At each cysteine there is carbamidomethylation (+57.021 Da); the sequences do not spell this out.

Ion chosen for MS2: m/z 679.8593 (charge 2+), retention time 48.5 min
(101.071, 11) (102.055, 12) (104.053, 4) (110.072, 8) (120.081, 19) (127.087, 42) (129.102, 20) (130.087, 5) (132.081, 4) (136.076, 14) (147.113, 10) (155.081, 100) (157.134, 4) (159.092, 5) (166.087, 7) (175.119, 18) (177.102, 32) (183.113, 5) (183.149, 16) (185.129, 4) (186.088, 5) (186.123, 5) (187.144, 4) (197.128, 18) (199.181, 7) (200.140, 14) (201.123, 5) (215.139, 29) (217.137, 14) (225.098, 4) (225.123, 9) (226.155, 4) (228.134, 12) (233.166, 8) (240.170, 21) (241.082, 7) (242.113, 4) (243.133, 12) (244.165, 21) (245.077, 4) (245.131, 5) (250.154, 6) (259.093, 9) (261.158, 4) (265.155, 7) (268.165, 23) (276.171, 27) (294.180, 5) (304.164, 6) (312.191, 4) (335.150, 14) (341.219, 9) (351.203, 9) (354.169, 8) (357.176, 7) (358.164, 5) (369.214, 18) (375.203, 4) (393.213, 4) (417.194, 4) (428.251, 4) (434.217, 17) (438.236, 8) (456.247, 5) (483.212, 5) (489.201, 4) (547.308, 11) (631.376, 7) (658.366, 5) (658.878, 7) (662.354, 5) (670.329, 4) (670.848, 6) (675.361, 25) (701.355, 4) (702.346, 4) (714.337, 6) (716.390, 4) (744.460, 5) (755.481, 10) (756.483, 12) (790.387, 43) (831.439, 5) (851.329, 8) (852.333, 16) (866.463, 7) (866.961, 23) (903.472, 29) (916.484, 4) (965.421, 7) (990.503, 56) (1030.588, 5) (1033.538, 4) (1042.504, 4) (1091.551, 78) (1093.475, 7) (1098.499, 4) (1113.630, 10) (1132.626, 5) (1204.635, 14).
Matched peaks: y1 (175.119); y2 (335.150); y3 (434.217); y5 (675.361); y6 (790.387); y7 (903.472); y8 (990.503); y9 (1091.551); y10 (1204.635); b2 (155.081); b3 (268.165); b4 (369.214); b5 (456.247); y3-NH3 (417.194); b3-H2O (250.154); b4-H2O (351.203); b5-H2O (438.236); a2 (127.087); a3 (240.170); a4 (341.219); a5 (428.251); precursor-H2O++ (670.848); int(SI-H2O) (183.113); int(IT-CO) (187.144); int(IT-H2O) (197.128); int(SI) (201.123); int(IT) (215.139); int(PIT-H2O) (294.180); int(PIT) (312.191); int(IDQ) (357.176); imm(Q) (101.071)
First choice: GPITSIDQIVCR, probability 0.99
Formula: C57H99N17O19S | Mass error: +1.2 ppm | Bond coverage: 9 of 11 | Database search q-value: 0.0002 | Source protein: Lipid storage droplets surface-binding protein 1 (PSYICH_LOCUS9764, A0A9P0D0J3) | Protein positions: 120-131 | Taxon: Psylliodes chrysocephalus | Observed mass: 1357.704 Da

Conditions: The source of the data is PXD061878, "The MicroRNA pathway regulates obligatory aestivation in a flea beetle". The material is from Psylliodes chrysocephalus. Peptides were generated by digestion with trypsin. Mass spectrometer Q Exactive, fragmentation HCD.